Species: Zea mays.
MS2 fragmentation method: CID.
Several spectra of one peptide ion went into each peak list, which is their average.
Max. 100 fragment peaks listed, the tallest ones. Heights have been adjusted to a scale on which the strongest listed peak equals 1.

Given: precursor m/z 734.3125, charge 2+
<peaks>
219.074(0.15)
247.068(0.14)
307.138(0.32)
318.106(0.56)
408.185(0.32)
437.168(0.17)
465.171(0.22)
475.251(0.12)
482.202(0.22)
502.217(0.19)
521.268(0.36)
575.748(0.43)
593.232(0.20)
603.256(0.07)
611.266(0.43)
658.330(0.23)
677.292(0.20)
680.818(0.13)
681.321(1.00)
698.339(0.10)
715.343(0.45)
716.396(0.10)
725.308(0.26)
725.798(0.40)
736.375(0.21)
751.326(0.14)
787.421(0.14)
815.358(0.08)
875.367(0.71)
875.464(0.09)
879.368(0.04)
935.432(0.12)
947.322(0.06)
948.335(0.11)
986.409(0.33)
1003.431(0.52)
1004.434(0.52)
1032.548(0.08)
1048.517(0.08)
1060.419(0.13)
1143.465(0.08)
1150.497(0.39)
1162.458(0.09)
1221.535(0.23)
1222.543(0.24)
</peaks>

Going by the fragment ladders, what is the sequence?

For the precursor at m/z 734.3125 in charge state 2+, the neutral mass is 1466.610 Da.

Stepping through the y ions from the C-terminus, beginning from water plus a proton (19.018):
y ion 307.138: +288.120 = a stretch of undetermined residues
y ion 408.185: +101.047 = T
y ion 521.268: +113.083 = L/I
y ion 658.330: +137.062 = H
y ion 715.343: +57.013 = G
y ion 875.367: +160.024 = possibly C + G (order not shown)
y ion 1003.431: +128.064 = Q
y ion 1150.497: +147.066 = F
y ion 1221.535: +71.038 = A
From the last y ion up to MH+: 246.08 = possibly D + M (order not shown)

b ladder as read from the N-terminus, with a proton (1.007) as the base:
b2 247.068: +246.061 = possibly D + M (order not shown)
b3 318.106: +71.038 = A
b4 465.171: +147.065 = F
b5 593.232: +128.061 = Q
b ion 1060.419: +467.187 = a stretch of undetermined residues
Gap between the last b ion and the whole peptide (MH+, less water): 389.19 = a stretch of undetermined residues

Combined: [246.061 Da]AFQ[160.024 Da]GHLT[288.120 Da]. These steps give only the mass of each gap. Leu and Ile weigh the same, so both are written L.

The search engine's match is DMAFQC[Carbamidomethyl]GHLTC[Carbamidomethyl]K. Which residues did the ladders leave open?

DM accounts for the 246.061 gap (calc. 246.067).
C[Carbamidomethyl] accounts for the 160.024 gap (calc. 160.031).
C[Carbamidomethyl]K accounts for the 288.120 gap (calc. 288.126).
Peptide mass: 1466.610 Da (calculated).

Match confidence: confident, 99%
Ion assignments: [(219.074, "a2"), (247.068, "b2"), (307.138, "y2"), (318.106, "b3"), (408.185, "y3"), (465.171, "b4"), (502.217, "y8(2+)"), (521.268, "y4"), (575.748, "y9(2+)"), (593.232, "b5"), (611.266, "y10(2+)"), (658.330, "y5"), (715.343, "y6"), (725.308, "precursor-H2O(2+)"), (725.798, "precursor-NH3(2+)"), (875.367, "y7"), (947.322, "b8"), (986.409, "y8-NH3"), (1003.431, "y8"), (1004.434, "y8 M+1"), (1060.419, "b9"), (1143.465, "b10-H2O"), (1150.497, "y9"), (1221.535, "y10"), (1222.543, "y10 M+1")]